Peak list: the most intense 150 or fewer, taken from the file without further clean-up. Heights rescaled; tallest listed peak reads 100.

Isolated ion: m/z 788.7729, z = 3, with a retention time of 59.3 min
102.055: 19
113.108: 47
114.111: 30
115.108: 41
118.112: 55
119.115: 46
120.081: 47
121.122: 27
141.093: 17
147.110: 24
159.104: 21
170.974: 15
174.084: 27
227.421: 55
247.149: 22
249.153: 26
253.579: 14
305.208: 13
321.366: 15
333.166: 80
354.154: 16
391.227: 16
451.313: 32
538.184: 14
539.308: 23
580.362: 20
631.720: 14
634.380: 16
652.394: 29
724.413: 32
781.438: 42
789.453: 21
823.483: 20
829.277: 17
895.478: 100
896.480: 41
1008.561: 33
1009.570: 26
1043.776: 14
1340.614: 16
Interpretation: [+304.2054]-SFLENLVTAFDVGSEK[+304.2054] (confidence 0.90)
Chemical formula: C93[13C]14H170N24[15N]2O33
Monoisotopic mass: 2363.2834 Da
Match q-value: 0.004
From protein: Collagen alpha-1(XIV) chain (COL14A1, A0A452FPV4)
Location: 179-194
Neutral mass: 2363.297 Da
Order not fixed by the main ion series: S1-F2, V7-D11, G13-S14
Fragment matches: 451.31: y(1), 580.36: y(2), 724.41: y(4), 823.48: y(5), 539.31: b(2), 652.39: b(3), 781.44: b(4), 895.48: b(5), 1008.56: b(6), 634.38: b(3)-H2O, 102.06: Imm-E, 113.11: reporter, 114.11: reporter, 115.11: reporter, 118.11: reporter, 119.12: reporter, 121.12: reporter, 896.48: b(5) iso1, 1009.57: b(6) iso1

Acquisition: The sample was obtained from Capra hircus. Sample details: strain: Anhui white goat; material: ovary; itraq mix: prepubertal and pubertal ovaries. Peptides were generated by digestion with trypsin. For these measurements the instrument was Q Exactive HF.